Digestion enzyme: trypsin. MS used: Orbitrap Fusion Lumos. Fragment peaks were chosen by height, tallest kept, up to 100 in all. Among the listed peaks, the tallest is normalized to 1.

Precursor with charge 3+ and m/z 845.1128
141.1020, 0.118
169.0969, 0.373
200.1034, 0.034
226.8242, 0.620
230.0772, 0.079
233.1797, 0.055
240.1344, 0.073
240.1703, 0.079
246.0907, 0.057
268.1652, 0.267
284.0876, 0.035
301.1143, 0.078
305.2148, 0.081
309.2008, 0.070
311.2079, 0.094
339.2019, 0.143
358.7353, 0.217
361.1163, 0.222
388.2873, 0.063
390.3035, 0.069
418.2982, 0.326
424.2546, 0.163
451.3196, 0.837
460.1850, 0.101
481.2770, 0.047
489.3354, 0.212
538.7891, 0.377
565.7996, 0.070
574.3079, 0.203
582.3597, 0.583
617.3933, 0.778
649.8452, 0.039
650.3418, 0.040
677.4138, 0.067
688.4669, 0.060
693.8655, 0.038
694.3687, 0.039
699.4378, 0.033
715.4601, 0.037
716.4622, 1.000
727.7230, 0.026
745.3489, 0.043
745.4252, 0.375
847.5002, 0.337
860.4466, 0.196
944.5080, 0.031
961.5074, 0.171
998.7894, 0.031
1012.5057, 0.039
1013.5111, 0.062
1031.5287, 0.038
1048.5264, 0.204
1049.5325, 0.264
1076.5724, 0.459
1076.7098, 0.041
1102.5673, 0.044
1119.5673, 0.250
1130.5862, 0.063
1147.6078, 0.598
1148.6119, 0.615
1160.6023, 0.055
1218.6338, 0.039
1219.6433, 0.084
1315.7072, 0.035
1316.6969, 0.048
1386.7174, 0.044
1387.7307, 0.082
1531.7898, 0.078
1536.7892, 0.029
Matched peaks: int AP-CO at 141.1020 | int AP at 169.0969 | int AQ at 200.1034 | int ND at 230.0772 | int APA at 240.1344 | int MN at 246.0907 | int PAV at 268.1652 | int NDA at 301.1143 | tag ion at 305.2148 | int APAV at 339.2019 | int MND at 361.1163 | a1 at 390.3035 | b1 at 418.2982 | y1 at 451.3196 | int VMND at 460.1850 | b2 at 489.3354 | y2 at 582.3597 | b3 at 617.3933 | a4 at 688.4669 | y10²⁺ at 693.8655 | y10²⁺ isotope at 694.3687 | b4-NH3 at 699.4378 | b4 at 716.4622 | y3 at 745.4252 | b5 at 847.5002 | y4 at 860.4466 | y6 at 1048.5264 | y6 isotope at 1049.5325 | b7 at 1076.5724 | y7 at 1119.5673 | b8-NH3 at 1130.5862 | b8 at 1147.6078 | b8 isotope at 1148.6119 | y8 at 1218.6338 | b10 at 1315.7072 | y10 at 1386.7174
Candidate peptides:
1) (+304.21)-IAQVMNDAPAVASTDYMK(+304.21), 99%
Modified residues: a TMTpro tag on the N-terminus and a TMTpro tag on K18 | Chemical formula: C98[13C]14H183N23[15N]4O34S2 | Theoretical neutral mass: 2532.3213 Da | Error: -1.9 ppm | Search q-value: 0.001 | Neutral mass: 2532.317 Da | Order not fixed by the main ion series: N6-D7, P9-A10, S13-T14